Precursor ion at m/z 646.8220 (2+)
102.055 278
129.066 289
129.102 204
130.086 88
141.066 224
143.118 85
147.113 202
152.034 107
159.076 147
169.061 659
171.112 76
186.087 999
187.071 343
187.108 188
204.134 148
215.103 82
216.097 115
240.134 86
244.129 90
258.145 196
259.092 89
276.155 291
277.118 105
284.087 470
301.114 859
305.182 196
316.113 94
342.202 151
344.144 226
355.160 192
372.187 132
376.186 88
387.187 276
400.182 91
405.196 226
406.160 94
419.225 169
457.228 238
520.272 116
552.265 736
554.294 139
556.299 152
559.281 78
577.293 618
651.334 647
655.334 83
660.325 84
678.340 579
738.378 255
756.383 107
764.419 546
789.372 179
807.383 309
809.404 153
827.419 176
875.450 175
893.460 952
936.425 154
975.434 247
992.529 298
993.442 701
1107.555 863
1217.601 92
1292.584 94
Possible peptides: {"GQDVEIVFEEK": "99%"}
Modified residues: none
Precursor error: -0.1 ppm
Intensity explained: 62%
Backbone bonds with an ion: 9 of 10
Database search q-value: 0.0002
Protein: histidine kinase (NVIE_001040, A0A060HFY7)
Protein's organism: Nitrososphaera viennensis
Stretches of unproven order: G1-Q2
What each peak is: 147.113 (y1), 276.155 (y2), 405.196 (y3), 552.265 (y4), 651.334 (y5), 764.419 (y6), 893.460 (y7), 992.529 (y8), 1107.555 (y9), 186.087 (b2), 301.114 (b3), 400.182 (b4), 129.102 (y1-H2O), 130.086 (y1-NH3), 258.145 (y2-H2O), 387.187 (y3-H2O), 875.450 (y7-H2O), 1217.601 (y10-H2O), 169.061 (b2-NH3), 284.087 (b3-NH3), 372.187 (a4), 187.108 (internal DV-CO), 215.103 (internal DV), 259.092 (internal EE), 277.118 (internal FE), 342.202 (internal VEI), 344.144 (internal DVE), 376.186 (internal VFE), 406.160 (internal FEE), 457.228 (internal DVEI), 102.055 (immonium E)

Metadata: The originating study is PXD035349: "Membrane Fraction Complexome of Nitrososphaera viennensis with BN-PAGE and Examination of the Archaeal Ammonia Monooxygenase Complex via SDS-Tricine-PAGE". Organism of origin: Nitrososphaera viennensis EN76. Proteolysis: trypsin. The mass spectrometer was Q Exactive HF. Peaks come from MaxQuant's processed lists, in which most multiply charged fragments are given as 1+.